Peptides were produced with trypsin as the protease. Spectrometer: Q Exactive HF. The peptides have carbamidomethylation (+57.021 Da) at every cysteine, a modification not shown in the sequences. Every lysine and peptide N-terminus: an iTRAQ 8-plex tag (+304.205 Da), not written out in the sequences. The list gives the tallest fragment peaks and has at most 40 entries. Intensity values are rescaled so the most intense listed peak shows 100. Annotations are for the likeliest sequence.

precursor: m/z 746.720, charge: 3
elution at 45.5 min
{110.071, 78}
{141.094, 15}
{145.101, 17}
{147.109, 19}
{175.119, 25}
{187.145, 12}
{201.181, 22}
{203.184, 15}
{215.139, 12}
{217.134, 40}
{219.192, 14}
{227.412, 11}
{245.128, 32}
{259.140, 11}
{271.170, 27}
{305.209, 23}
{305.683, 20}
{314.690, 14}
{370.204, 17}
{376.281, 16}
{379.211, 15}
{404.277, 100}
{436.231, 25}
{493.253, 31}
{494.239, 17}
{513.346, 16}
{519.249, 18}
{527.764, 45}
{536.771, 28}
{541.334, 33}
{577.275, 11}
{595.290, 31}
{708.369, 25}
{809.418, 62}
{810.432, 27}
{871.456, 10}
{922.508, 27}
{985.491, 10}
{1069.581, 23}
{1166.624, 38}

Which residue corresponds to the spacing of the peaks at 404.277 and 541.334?
Difference 137.057, in line with histidine (H) (residue mass 137.059).

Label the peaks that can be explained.
- y1 +R, 175.119
- y4 +SMT, 494.239
- y5 +T, 595.290
- y6 +I, 708.369
- y7 +T, 809.418
- y8 +L, 922.508
- y9 +F, 1069.581
- y10 +P, 1166.624
- b1 +V, 404.277
- b2 +H, 541.334
- b2 2+, 271.170
- b3 2+ +S, 314.690
- b4 2+ +E, 379.211
- b5 +N, 871.456
- b5 2+, 436.231
- b6 +N, 985.491
- b6 2+, 493.253
- b7 2+ +S, 536.771
- y2-NH3, 259.140
- y5-H2O, 577.275
- b3-H2O 2+, 305.683
- b4-H2O 2+, 370.204
- b7-H2O 2+, 527.764
- a1, 376.281
- a2, 513.346
- int(LT-CO), 187.145
- int(LT), 215.139
- int(PF-CO), 217.134
- int(PF), 245.128
- immonium H, 110.071

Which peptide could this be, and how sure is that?
VHSENNSPFLTITSMTR 0.99

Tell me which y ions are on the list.
y1, y4, y5, y6, y7, y8, y9 and y10.

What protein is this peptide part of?
Dolichyl-diphosphooligosaccharide--protein glycosyltransferase subunit 1 (A0A8C2RU68), residues 398 to 414 (not unique: other genes encoding it, 2).

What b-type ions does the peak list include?
b1, b2, b3, b4, b5, b6 and b7.